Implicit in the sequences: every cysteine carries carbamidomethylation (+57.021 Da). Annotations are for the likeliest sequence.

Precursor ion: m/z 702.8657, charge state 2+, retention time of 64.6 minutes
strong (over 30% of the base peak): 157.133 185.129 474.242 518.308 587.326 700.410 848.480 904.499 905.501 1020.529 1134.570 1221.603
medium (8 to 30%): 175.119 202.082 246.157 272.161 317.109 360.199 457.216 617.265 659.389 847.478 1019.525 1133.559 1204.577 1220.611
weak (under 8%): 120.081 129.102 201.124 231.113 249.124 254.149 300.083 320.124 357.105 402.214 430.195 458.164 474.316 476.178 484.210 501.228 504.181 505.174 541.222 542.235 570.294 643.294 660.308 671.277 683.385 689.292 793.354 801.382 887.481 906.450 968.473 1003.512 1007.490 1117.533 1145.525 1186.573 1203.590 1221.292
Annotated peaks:
m/z 175.119: y1
m/z 246.157: y2
m/z 360.199: y3
m/z 474.242: y4
m/z 587.326: y5
m/z 700.410: y6
m/z 847.478: y7
m/z 904.499: y8
m/z 1019.525: y9
m/z 1220.611: y11
m/z 185.129: b2
m/z 272.161: b3
m/z 501.228: b5
m/z 457.216: y4-17
m/z 683.385: y6-17
m/z 887.481: y8-17
m/z 254.149: b3-18
m/z 541.222: b6-17
m/z 801.382: b8-17
m/z 157.133: a2
m/z 201.124: int(LS)
m/z 202.082: int(SN)
m/z 317.109: int(SND)
m/z 320.124: int(DGF)
m/z 430.195: int(LSND)
m/z 120.081: Imm-F
Potential peptides: {"ALSNDGFLLNNAR": "99%"}
Elemental formula: C60H97N19O20
Error: +0.8 ppm
Bond coverage: 11 of 12
Measured neutral mass: 1403.717 Da
Residues the ladder does not order: A1-L2

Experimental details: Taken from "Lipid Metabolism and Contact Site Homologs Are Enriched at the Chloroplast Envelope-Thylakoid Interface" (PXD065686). Source species: Lathyrus oleraceus. The digest was prepared with trypsin. The instrument was Orbitrap Eclipse.